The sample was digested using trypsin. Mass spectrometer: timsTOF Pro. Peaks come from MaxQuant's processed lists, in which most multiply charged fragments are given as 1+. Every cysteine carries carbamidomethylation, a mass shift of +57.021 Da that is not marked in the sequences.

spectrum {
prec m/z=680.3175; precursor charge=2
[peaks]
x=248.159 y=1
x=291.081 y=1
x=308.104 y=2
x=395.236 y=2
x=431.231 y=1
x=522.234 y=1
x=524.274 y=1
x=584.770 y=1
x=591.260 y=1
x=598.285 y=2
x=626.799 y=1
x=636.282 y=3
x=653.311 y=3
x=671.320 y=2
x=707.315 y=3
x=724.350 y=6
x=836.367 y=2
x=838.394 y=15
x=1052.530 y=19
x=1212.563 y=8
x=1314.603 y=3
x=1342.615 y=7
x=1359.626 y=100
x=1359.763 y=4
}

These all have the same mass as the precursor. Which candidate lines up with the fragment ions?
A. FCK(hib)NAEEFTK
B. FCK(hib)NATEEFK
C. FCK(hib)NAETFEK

The answer is A, FCK(hib)NAEEFTK. Ion matches (b and y): 13 for A, 9 for B and 11 for C.

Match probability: 90%
Fragment annotation:
m/z 1359.63: parent
m/z 1052.53: y8
m/z 838.39: y7
m/z 1212.56: y9
m/z 724.35: y6
m/z 707.32: b5
m/z 653.31: y5
m/z 636.28: b4
m/z 671.32: parent-H2O^2
m/z 395.24: y3
m/z 836.37: b6
m/z 308.10: b2
m/z 522.23: b3
m/z 524.27: y4
m/z 248.16: y2